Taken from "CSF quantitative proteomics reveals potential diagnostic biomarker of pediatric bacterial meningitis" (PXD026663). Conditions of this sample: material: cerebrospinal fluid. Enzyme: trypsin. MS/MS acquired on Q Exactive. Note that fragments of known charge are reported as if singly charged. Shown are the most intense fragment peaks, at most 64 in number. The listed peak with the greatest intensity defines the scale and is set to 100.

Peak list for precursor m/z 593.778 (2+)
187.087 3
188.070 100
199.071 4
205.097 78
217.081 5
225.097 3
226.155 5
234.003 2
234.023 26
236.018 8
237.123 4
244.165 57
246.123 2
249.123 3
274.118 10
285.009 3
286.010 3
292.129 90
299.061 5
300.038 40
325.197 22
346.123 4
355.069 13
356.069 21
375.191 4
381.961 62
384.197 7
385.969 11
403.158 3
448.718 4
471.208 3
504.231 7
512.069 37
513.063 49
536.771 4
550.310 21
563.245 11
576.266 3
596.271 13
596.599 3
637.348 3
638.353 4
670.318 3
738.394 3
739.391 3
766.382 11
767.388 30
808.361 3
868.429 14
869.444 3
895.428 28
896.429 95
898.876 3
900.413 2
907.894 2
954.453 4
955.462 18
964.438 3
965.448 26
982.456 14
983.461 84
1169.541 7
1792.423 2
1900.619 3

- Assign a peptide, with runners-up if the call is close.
  APRPQSEESW (confidence 0.99)

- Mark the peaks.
  187.087,y1-H2O
205.097,y1
274.118,y2-H2O
292.129,y2
325.197,b3
346.123,internal SEE
403.158,y3-H2O
550.310,b5
637.348,b6
766.382,b7
895.428,b8
964.438,b9-H2O
982.456,b9

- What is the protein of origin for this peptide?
  Secretogranin-1 (CHGB, P05060), residues 372 to 381.

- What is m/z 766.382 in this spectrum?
  Ion b7 is the peak at m/z 766.382: the first 7 residues (APRPQSE), charge 1+.